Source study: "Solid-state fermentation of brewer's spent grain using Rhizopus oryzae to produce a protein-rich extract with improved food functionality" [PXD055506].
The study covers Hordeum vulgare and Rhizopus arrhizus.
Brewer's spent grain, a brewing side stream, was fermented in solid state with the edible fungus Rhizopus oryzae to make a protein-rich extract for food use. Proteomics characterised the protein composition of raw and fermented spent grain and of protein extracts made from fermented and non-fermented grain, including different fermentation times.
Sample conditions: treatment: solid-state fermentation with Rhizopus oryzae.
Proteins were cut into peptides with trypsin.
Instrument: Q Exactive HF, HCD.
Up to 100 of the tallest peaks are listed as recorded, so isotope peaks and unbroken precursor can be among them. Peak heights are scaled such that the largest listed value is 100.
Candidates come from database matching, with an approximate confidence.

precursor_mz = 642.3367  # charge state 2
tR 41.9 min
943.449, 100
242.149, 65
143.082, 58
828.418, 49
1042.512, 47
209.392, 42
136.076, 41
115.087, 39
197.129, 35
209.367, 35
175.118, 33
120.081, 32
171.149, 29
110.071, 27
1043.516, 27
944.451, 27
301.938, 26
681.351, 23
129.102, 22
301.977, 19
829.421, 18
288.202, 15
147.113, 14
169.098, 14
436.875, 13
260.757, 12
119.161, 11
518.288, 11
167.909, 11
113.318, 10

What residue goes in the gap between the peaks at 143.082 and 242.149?
It works out to 99.067, which fits valine (V) (residue mass 99.068).

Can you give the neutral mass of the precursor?
From (m/z − 1.00728) × 2 we get 1282.659 Da.

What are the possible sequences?
AAVVDFYETLR [99%]

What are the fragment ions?
943.449 -> y7 | 242.149 -> b3 | 143.082 -> b2 | 828.418 -> y6 | 1042.512 -> y8 | 136.076 -> immonium Y | 115.087 -> a2 | 175.118 -> y1 | 120.081 -> immonium F | 1043.516 -> y8 M+1 | 944.451 -> y7 M+1 | 681.351 -> y5 | 829.421 -> y6 M+1 | 288.202 -> y2 | 518.288 -> y4